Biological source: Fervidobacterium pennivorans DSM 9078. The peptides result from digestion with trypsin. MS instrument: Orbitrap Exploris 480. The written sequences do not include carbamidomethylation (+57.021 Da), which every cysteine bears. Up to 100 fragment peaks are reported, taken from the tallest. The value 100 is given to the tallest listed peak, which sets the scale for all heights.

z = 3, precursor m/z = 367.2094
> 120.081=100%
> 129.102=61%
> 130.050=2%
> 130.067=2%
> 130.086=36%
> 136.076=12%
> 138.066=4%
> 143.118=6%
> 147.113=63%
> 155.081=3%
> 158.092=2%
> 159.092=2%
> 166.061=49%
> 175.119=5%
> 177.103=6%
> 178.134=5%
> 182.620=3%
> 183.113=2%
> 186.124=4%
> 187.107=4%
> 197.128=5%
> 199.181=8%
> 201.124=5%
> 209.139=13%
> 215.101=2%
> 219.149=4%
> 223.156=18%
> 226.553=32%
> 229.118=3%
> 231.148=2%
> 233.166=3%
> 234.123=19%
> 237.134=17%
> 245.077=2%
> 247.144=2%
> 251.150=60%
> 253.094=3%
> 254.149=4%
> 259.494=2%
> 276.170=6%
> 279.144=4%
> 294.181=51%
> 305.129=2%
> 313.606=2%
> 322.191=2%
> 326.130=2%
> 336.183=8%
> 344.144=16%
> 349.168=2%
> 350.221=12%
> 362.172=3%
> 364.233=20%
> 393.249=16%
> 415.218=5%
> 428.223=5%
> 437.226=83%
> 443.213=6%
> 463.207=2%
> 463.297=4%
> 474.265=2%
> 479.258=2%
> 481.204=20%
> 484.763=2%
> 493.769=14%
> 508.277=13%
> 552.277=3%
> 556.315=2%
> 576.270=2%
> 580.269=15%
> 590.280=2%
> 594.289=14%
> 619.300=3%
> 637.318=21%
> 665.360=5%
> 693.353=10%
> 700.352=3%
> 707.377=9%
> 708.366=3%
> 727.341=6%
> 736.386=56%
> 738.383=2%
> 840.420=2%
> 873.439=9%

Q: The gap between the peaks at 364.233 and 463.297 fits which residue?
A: It works out to 99.064, which fits valine (V) (residue mass 99.068).

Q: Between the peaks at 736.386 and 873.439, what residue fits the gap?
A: Gap of 137.053 observed, consistent with residue mass 137.059 for histidine (H).

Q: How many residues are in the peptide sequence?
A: A total of 9 residues.

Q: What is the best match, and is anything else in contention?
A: IIHVEDVFK
Est. probability: 0.99

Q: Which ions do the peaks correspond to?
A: 120.081 (Imm-F); 437.226 (y7++); 147.113 (y1); 129.102 (y1-H2O); 251.150 (int(IH)); 736.386 (y6); 294.181 (y2); 130.086 (y1-NH3); 637.318 (y5); 481.204 (int(HVED)); 364.233 (b3); 223.156 (int(IH-CO)); 237.134 (int(HV)); 344.144 (int(VED)); 393.249 (y3); 493.769 (y8++); 508.277 (y4); 209.139 (int(HV-CO)); 350.221 (int(IHV)); 707.377 (b6); 873.439 (y7); 199.181 (a2); 276.170 (y2-H2O); 443.213 (int(VEDV)); 197.128 (y3++); 201.124 (int(VE-CO)); 428.223 (y7-H2O++); 187.107 (int(DV-CO)); 219.149 (int(VF-CO)); 463.297 (b4); 619.300 (y5-H2O); 229.118 (int(VE)); 182.620 (b3++); 362.172 (int(DVF)); 245.077 (int(ED)); 215.101 (int(DV)); 484.763 (y8-H2O++); 479.258 (int(IHVE)); 247.144 (int(VF))

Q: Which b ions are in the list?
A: b3, b4 and b6.

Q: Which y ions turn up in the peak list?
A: y1, y2, y3, y4, y5, y6, y7 and y8.

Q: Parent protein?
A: tRNA-specific 2-thiouridylase MnmA (mnmA, H9UEZ9), residues 81 to 89.

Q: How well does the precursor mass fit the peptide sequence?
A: From the calculated m/z, 367.2097, an error of -0.9 ppm follows.